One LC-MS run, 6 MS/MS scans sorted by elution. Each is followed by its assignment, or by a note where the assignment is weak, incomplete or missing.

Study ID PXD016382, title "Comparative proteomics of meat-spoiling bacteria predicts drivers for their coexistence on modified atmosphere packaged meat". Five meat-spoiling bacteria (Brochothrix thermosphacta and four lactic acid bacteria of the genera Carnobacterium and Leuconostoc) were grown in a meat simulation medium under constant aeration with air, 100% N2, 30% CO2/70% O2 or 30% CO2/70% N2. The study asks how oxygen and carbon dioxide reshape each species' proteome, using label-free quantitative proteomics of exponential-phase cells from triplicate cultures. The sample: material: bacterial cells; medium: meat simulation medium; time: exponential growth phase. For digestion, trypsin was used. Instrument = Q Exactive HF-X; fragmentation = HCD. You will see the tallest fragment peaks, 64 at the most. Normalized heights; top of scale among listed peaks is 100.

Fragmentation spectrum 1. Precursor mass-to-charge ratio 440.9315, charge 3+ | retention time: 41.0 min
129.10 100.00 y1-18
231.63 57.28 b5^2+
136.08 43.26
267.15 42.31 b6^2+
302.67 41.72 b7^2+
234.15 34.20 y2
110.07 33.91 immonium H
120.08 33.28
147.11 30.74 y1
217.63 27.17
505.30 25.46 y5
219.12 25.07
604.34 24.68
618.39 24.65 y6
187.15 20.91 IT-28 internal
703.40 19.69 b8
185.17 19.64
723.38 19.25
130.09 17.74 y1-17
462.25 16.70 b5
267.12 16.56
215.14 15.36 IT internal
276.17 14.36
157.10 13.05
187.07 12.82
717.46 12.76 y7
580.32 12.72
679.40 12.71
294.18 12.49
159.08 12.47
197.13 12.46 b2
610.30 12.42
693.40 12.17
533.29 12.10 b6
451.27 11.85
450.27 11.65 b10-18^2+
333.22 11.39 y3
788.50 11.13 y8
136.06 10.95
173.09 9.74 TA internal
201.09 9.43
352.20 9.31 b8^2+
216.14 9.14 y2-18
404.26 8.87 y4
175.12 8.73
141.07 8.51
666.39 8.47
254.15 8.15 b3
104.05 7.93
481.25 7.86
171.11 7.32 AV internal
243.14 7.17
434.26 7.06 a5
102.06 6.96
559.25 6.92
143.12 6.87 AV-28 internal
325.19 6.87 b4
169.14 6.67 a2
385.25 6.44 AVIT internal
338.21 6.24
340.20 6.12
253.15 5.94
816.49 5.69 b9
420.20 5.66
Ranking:
- [+26.0157]-LGGAHAAVITAVSK (prob. 0.80)

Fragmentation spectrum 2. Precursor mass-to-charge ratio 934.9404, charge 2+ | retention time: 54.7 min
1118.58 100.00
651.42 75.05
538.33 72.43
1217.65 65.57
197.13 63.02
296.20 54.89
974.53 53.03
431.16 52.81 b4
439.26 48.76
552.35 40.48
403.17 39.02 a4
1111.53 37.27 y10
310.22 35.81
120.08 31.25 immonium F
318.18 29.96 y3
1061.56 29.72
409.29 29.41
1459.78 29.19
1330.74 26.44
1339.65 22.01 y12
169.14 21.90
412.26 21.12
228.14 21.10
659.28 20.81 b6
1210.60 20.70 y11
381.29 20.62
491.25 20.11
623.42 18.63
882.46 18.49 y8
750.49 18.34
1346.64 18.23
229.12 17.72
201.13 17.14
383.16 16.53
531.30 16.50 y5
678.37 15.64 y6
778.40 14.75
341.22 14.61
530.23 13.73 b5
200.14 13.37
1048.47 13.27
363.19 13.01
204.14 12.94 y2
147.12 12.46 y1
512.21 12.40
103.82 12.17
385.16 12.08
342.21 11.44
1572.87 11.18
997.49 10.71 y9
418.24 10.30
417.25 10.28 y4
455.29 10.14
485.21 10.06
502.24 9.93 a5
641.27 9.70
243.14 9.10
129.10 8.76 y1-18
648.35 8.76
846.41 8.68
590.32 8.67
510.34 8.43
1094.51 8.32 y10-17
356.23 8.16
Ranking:
- FD[-18.0106]GEVEVNDGFFNVNGK (prob. 0.60)
- FDGE[-18.0106]VEVNDGFFNVNGK (prob. 0.25)
Too few site-determining ions to place the modification firmly.

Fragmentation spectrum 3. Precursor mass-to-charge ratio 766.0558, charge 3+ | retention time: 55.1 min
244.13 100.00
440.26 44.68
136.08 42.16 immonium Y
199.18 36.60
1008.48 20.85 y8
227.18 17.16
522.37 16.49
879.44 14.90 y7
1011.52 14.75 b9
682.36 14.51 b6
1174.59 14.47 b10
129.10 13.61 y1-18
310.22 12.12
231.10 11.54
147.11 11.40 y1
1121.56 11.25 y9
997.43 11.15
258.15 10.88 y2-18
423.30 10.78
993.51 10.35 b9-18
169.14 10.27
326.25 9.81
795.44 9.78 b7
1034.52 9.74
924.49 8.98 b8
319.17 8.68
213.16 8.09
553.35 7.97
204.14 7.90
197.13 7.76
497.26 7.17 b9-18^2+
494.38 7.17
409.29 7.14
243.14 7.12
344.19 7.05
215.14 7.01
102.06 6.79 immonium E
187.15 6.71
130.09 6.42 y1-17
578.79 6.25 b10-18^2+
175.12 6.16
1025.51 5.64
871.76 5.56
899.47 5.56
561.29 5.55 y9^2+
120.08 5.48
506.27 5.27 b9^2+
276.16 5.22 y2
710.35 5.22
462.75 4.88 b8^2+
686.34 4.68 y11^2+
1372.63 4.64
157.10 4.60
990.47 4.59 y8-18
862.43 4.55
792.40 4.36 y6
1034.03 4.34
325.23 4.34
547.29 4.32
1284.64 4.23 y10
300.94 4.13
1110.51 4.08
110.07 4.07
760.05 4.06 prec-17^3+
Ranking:
- RPALEDIESYLESC[+57.0215]DKIEK isolated at M+1 (prob. 0.99)

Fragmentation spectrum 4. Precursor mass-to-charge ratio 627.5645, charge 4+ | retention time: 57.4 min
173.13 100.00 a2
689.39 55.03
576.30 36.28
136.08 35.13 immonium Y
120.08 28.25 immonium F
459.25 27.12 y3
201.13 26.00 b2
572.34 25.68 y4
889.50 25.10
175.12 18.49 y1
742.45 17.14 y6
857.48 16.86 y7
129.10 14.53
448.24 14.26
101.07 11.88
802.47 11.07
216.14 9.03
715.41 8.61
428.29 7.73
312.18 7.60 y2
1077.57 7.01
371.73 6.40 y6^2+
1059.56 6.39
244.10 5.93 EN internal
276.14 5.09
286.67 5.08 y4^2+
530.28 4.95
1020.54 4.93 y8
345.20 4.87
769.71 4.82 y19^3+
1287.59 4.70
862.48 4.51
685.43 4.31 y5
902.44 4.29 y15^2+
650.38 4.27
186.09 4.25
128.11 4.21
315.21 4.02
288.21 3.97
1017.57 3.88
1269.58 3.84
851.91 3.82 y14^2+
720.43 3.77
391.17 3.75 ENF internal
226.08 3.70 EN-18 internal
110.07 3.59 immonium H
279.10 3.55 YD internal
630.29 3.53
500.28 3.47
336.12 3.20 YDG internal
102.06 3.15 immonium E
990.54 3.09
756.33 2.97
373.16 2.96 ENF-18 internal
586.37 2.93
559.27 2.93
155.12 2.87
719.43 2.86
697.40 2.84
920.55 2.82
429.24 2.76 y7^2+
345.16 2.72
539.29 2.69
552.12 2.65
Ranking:
- TVENFLTHVEN[-17.0265]GYYDGLIFHR (prob. 0.65)

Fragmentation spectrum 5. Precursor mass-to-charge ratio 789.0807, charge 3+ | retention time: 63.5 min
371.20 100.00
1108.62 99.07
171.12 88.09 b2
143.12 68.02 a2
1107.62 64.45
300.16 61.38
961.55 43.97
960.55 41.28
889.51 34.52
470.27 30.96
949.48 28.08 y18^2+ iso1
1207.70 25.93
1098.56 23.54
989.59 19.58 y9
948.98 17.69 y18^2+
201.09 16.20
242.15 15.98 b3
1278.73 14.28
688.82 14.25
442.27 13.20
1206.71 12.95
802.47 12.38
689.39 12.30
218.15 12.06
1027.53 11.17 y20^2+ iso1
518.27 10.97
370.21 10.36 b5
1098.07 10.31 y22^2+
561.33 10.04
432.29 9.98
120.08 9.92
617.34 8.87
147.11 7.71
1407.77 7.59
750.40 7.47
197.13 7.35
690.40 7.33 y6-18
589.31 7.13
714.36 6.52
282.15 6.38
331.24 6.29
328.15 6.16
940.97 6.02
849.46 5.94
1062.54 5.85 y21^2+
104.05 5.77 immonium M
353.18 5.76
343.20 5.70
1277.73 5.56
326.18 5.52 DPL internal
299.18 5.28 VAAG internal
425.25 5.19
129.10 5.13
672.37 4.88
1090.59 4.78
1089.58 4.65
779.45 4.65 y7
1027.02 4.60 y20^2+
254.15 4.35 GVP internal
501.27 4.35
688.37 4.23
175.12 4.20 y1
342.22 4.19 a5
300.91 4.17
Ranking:
- AVAAGVPGVVVDGMDPLAVYAVTR and a calcium ion in place of two protons (+37.947 Da), position not fixed by the fragments (prob. 0.40)

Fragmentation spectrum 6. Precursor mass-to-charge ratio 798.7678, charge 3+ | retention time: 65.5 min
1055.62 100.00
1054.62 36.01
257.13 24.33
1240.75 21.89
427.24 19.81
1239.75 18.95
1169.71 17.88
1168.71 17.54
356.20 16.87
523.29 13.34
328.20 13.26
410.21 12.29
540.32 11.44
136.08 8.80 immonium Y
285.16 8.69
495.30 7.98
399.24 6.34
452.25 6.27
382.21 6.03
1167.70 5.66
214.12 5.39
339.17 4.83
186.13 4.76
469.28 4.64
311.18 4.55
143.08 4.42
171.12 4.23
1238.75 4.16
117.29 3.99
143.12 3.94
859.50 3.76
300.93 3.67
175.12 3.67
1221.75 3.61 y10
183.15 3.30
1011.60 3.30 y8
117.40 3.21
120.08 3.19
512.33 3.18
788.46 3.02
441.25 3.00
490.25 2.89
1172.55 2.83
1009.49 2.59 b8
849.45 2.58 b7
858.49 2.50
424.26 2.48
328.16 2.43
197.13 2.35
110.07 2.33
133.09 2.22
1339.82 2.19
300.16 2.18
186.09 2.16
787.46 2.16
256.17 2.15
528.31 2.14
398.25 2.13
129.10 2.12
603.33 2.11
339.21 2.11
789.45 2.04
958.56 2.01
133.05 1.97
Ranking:
- KYEIDSLC[+57.0215]YPIQLAYLLYK isolated at M+1 (prob. 0.25)
- YGLSDGLLARFWHTDFNIIR (prob. 0.15)
The fragments do not clearly separate these candidates.